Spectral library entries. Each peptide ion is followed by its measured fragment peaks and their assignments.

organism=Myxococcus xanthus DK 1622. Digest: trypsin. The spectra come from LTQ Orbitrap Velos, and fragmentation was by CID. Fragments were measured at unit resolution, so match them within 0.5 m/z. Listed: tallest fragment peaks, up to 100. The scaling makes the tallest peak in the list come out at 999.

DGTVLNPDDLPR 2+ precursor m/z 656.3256
256.21 : 70 b3-H2O / 258.23 : 125 / 272.12 : 136 y2 / 274.27 : 70 b3
312.26 : 47 / 326.26 : 110 / 355.30 : 144 / 368.19 : 48
371.35 : 122 / 373.13 : 95 b4 / 385.36 : 113 y3 / 397.35 : 68
402.22 : 84 / 405.25 : 48 / 411.28 : 86 / 425.50 : 213
440.40 : 55 / 441.40 : 47 / 454.15 : 94 / 458.17 : 81
468.17 : 164 / 470.59 : 203 / 471.47 : 76 / 472.37 : 46
482.20 : 91 / 483.52 : 78 / 486.26 : 235 b5 / 496.52 : 59
499.28 : 93 / 500.38 : 111 y4 / 506.23 : 77 / 507.42 : 65
519.90 : 71 / 521.42 : 49 / 524.36 : 231 / 525.35 : 70
527.33 : 127 / 528.20 : 56 / 539.28 : 77 / 540.41 : 47
541.46 : 50 / 543.42 : 54 / 550.50 : 47 / 553.50 : 89
555.26 : 72 / 556.65 : 88 / 563.49 : 72 / 565.44 : 136
570.33 : 128 y10²⁺ / 572.41 : 49 / 577.64 : 76 / 581.22 : 74
582.32 : 113 b6-H2O / 583.31 : 302 b6-NH3 / 585.14 : 62 / 592.48 : 315
599.37 : 110 / 600.46 : 215 b6 / 603.52 : 51 / 610.26 : 49
611.42 : 96 / 612.37 : 305 / 621.26 : 89 / 622.29 : 52
625.24 : 47 / 628.37 : 122 / 634.03 : 73 / 634.66 : 169
637.54 : 119 / 638.37 : 443 / 639.21 : 255 / 647.13 : 999 prec-H2O²⁺
647.92 : 158 / 671.53 : 49 / 712.38 : 883 y6 / 713.30 : 70 y6 M+1
723.47 : 47 / 724.55 : 76 / 725.67 : 91 / 753.52 : 62
811.34 : 111 / 812.42 : 232 b8 / 813.53 : 48 b8 M+1 / 826.45 : 754 y7
827.27 : 84 y7 M+1 / 834.45 : 49 / 837.75 : 58 / 865.51 : 49
908.53 : 65 / 909.49 : 71 b9-H2O / 927.46 : 64 b9 / 939.74 : 492 y8
940.58 : 348 y8 M+1 / 941.57 : 131 / 943.27 : 102 / 1022.78 : 49
1038.60 : 63 y9 / 1040.62 : 110 b10 / 1068.73 : 104 / 1069.69 : 83
Chance of being right: 99%

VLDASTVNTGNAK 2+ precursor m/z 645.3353
213.26 : 96 b2 / 272.13 : 57 / 276.27 : 86 / 317.30 : 70
328.15 : 260 b3 / 358.33 : 64 / 371.34 : 75 / 373.38 : 83
382.45 : 72 / 385.30 : 55 / 389.20 : 161 y4 / 390.33 : 91
397.17 : 70 / 399.21 : 262 b4 / 401.37 : 78 / 417.23 : 800
432.41 : 60 / 440.33 : 73 / 453.50 : 65 / 470.42 : 78
471.44 : 100 / 481.20 : 60 / 485.28 : 58 / 486.49 : 149
490.40 : 139 y5 / 498.29 : 92 / 501.19 : 65 / 508.69 : 57
509.33 : 95 / 517.55 : 54 / 518.23 : 89 / 523.47 : 67
529.34 : 54 / 530.28 : 80 / 531.77 : 80 / 539.22 : 92
542.35 : 73 / 551.09 : 109 / 555.35 : 65 / 559.75 : 362
560.43 : 89 / 569.35 : 124 b6-H2O / 570.58 : 109 / 571.35 : 57
581.63 : 59 / 583.64 : 77 / 584.63 : 57 / 586.34 : 94 y6-H2O
587.38 : 286 b6 / 588.55 : 77 b6 M+1 / 589.52 : 97 / 590.35 : 69
592.47 : 62 / 596.34 : 96 / 601.37 : 138 / 604.31 : 659 y6
605.49 : 146 y6 M+1 / 610.50 : 94 / 611.35 : 68 / 612.98 : 58
614.16 : 98 / 615.11 : 118 / 617.38 : 68 / 619.50 : 60
622.68 : 241 / 623.35 : 173 / 624.38 : 86 / 626.62 : 193
627.42 : 999 / 628.31 : 520 / 630.85 : 97 / 634.93 : 73
636.06 : 956 prec-H2O²⁺ / 636.94 : 155 / 650.54 : 62 / 668.41 : 134 b7-H2O
686.41 : 191 b7 / 703.44 : 336 y7 / 704.52 : 90 y7 M+1 / 804.45 : 372 y8
805.59 : 79 y8 M+1 / 832.65 : 106 / 855.61 : 100 / 856.68 : 58
859.69 : 126 / 883.59 : 79 b9-H2O / 888.61 : 87 / 889.49 : 244
891.49 : 565 y9 / 892.58 : 87 y9 M+1 / 900.66 : 87 / 901.63 : 72
962.63 : 242 y10 / 963.70 : 85 y10 M+1 / 972.71 : 55 / 1017.73 : 89
1059.74 : 90 / 1060.55 : 122 y11-NH3 / 1077.60 : 629 y11 / 1078.52 : 196 y11 M+1
Chance of being right: 99%

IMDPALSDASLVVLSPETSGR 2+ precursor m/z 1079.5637
484.49 : 52 / 538.40 : 49 / 553.38 : 41 / 641.65 : 40 b6
646.38 : 451 y6 / 647.37 : 55 y6 M+1 / 668.59 : 45 / 728.80 : 51
733.35 : 999 y7 / 734.52 : 117 y7 M+1 / 739.62 : 43 / 748.42 : 260
749.53 : 76 / 753.63 : 52 / 763.66 : 41 / 764.57 : 61
781.59 : 91 / 782.63 : 48 / 783.65 : 47 / 784.55 : 45
798.71 : 118 / 799.66 : 105 / 801.59 : 53 / 805.63 : 42
806.43 : 52 / 812.42 : 58 / 846.71 : 281 y8 / 847.74 : 208
868.27 : 50 / 886.56 : 49 a9 / 891.60 : 49 / 892.82 : 41
914.51 : 161 b9 / 915.72 : 53 / 920.59 : 41 / 933.55 : 41
945.64 : 639 y9 / 946.80 : 74 y9 M+1 / 950.65 : 44 / 953.63 : 53
961.63 : 67 / 969.58 : 91 / 983.44 : 47 / 1020.72 : 43
1026.51 : 90 / 1034.69 : 76 / 1036.52 : 64 / 1043.26 : 118
1043.96 : 46 / 1044.70 : 332 y10 / 1045.94 : 43 / 1048.83 : 114
1049.70 : 131 / 1051.42 : 56 / 1057.20 : 68 / 1058.02 : 41
1059.51 : 46 / 1061.34 : 448 / 1062.46 : 180 / 1096.84 : 41
1100.77 : 41 / 1114.84 : 59 b11 / 1157.95 : 65 / 1179.95 : 64
1181.64 : 55 / 1195.94 : 76 / 1196.78 : 45 / 1199.71 : 58
1213.65 : 241 b12 / 1245.03 : 78 / 1245.80 : 88 / 1262.87 : 41
1268.96 : 54 / 1294.90 : 48 b13-H2O / 1301.31 : 50 / 1310.96 : 64
1312.90 : 166 b13 / 1313.82 : 59 b13 M+1 / 1315.64 : 82 y13 / 1326.43 : 49
1359.78 : 589 / 1360.94 : 379 / 1361.85 : 49 / 1395.84 : 75
1407.76 : 52 / 1409.87 : 85 / 1410.57 : 49 / 1425.90 : 391 b14
1426.90 : 89 b14 M+1 / 1431.10 : 118 y14 / 1495.00 : 93 b15-H2O / 1496.01 : 41 b15-H2O M+1
1513.12 : 185 b15 / 1514.04 : 77 b15 M+1 / 1518.07 : 209 y15 / 1558.09 : 49
1586.93 : 81 / 1587.75 : 51 / 1631.04 : 60 y16 / 1667.58 : 44
Chance of being right: 98%

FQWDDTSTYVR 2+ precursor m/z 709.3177
242.23 : 40 / 259.32 : 69 / 274.34 : 38 y2 / 276.11 : 279 b2
387.21 : 43 / 390.43 : 40 / 401.23 : 36 / 417.24 : 31
419.32 : 27 y3-H2O / 437.27 : 98 y3 / 438.28 : 34 y3 M+1 / 462.24 : 70 b3
465.43 : 35 / 466.39 : 29 / 472.29 : 51 / 473.26 : 36
482.33 : 30 / 500.26 : 80 / 501.37 : 39 / 538.33 : 64 y4
544.28 : 52 / 560.39 : 46 / 561.58 : 31 / 563.26 : 36
568.35 : 46 / 569.36 : 35 / 571.55 : 59 / 572.45 : 110
575.37 : 29 / 576.41 : 27 / 577.35 : 85 b4 / 578.48 : 43 b4 M+1
592.49 : 27 / 595.41 : 44 / 596.40 : 31 / 602.76 : 37
604.23 : 109 / 607.51 : 31 / 609.34 : 34 / 611.40 : 28
613.54 : 31 / 614.72 : 69 / 616.29 : 44 / 617.79 : 84
618.61 : 172 / 621.58 : 46 / 624.09 : 55 / 625.35 : 78 y5
626.31 : 53 / 627.34 : 71 / 629.50 : 31 / 635.90 : 43
642.27 : 28 / 645.63 : 29 / 654.58 : 28 / 662.58 : 32
673.24 : 32 / 674.49 : 27 / 678.16 : 35 / 680.44 : 46
682.17 : 40 / 685.30 : 26 / 686.21 : 35 / 686.92 : 36
688.52 : 60 / 690.32 : 102 / 691.08 : 95 / 691.70 : 399
692.47 : 125 / 693.45 : 53 / 699.75 : 127 / 700.76 : 35
726.48 : 129 y6 / 727.55 : 29 y6 M+1 / 773.49 : 33 / 793.35 : 27 b6
794.50 : 29 / 838.67 : 38 / 839.54 : 56 / 840.50 : 39
841.48 : 134 y7 / 842.51 : 35 y7 M+1 / 844.63 : 27 / 872.31 : 34
916.58 : 176 / 917.48 : 139 / 918.45 : 47 / 956.53 : 304 y8
957.77 : 98 / 981.62 : 30 / 1029.52 : 46 / 1030.55 : 38
1031.55 : 28 / 1046.61 : 57 / 1047.74 : 26 / 1124.70 : 45
1142.58 : 999 y9 / 1143.60 : 350 y9 M+1 / 1159.53 : 29 / 1243.62 : 32 b10
Chance of being right: 99%